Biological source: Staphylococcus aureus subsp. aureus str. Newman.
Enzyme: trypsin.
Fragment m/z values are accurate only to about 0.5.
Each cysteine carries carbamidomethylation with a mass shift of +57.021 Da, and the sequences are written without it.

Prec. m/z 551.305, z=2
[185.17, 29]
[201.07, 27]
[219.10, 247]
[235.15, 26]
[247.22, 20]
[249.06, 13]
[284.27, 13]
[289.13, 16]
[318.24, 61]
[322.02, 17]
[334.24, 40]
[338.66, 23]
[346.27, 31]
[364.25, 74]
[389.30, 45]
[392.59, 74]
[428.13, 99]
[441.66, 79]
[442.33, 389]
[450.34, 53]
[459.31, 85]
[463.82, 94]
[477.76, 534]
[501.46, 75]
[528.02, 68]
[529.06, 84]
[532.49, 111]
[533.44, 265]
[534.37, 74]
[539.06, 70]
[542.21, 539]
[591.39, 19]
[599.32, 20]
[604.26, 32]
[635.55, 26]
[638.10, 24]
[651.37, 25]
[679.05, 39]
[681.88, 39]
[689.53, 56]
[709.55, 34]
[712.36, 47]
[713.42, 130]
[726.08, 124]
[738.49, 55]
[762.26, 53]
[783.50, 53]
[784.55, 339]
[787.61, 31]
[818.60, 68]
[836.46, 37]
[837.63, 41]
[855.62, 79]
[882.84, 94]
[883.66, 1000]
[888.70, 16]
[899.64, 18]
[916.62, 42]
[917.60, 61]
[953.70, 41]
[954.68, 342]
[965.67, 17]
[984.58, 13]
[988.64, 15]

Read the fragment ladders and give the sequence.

The uncharged mass of the precursor at m/z 551.305 (2+) is 1100.595 Da.

y series, read from the C-terminus, starting from water plus a proton (19.018):
y2 219.10: +200.08 = possibly A + E, or L/I + S, or T + V
y3 318.24: +99.14 = V
y4 389.30: +71.06 = A
y6 651.37: +262.07 = possibly D + F, or D + M(+15.99), or M + M, or V + Y
y7 738.49: +87.12 = S
y8 837.63: +99.14 = V
Mass difference, last y ion to MH+: 263.97 = possibly T + Y

Here is the b series, read from the N-terminus and starting from a proton (1.007):
b 364.25: +363.24 = an unread stretch
b 713.42: +349.17 = possibly W + Y
b 784.55: +71.13 = A
b 883.66: +99.11 = V
b 954.68: +71.02 = A
Last b ion to whole peptide (MH+, less water): 128.91 = E

Combined: [263.97 Da]VS[262.07 Da]AVAE. These steps give only the mass of each gap.

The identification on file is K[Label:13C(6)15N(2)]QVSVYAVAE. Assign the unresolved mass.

Gap 263.97 -> K[Label:13C(6)15N(2)]Q (264.168)
Gap 262.07 -> VY (262.132)
Its calculated mass is 1100.596 Da, and the precursor gives 1100.595.

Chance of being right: 0.99
Fragment assignments:
219.10 y(2)
318.24 y(3)
389.30 y(4)
651.37 y(6)
738.49 y(7)
837.63 y(8)
364.25 b(3)
713.42 b(6)
784.55 b(7)
883.66 b(8)
442.33 b(8)^2+
954.68 b(9)
477.76 b(9)^2+
201.07 y(2)-18
247.22 b(2)-18
346.27 b(3)-18
532.49 b(5)-18
533.44 b(5)-17
855.62 a(8)
542.21 p-18^2+